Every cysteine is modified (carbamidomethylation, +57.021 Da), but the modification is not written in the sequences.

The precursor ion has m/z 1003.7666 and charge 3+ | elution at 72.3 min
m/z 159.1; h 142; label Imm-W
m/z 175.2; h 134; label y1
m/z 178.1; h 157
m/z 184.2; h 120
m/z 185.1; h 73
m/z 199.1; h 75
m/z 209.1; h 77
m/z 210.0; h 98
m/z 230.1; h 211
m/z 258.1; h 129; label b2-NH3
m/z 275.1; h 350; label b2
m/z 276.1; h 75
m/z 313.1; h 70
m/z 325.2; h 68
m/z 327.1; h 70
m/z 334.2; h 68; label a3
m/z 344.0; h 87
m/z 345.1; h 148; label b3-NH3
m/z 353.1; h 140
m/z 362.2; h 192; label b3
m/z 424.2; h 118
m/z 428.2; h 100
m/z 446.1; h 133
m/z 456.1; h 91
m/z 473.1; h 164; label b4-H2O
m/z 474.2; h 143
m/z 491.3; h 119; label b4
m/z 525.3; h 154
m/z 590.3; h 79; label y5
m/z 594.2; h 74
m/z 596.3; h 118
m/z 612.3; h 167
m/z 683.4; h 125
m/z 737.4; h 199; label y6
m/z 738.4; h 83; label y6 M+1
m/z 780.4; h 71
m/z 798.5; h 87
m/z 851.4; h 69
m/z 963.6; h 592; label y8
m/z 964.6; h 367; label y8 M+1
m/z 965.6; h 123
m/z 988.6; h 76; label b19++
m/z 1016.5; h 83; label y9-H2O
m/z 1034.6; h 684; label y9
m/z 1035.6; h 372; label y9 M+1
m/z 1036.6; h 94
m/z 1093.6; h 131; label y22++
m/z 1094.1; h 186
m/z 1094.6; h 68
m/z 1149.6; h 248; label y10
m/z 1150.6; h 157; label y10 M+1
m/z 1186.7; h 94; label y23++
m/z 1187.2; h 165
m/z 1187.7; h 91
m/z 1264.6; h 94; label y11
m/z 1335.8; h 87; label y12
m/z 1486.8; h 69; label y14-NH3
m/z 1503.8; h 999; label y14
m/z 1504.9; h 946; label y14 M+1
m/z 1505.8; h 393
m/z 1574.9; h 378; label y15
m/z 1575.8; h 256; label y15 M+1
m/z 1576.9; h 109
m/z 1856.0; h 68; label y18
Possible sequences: {"CNSEFWSATAGSHAPAADDAPEFCAALR": "secure, 99%"}
Modified residues: only the fixed ones
Molecular formula: C128H185N37O44S2
Theoretical neutral mass: 3008.2818 Da
Precursor mass error: -1.3 ppm
Bond coverage: 16 of 27
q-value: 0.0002
Observed mass: 3008.278 Da

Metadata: The sample was digested using trypsin. Fragment ions were generated by HCD. Fragment m/z values are accurate only to about 0.5.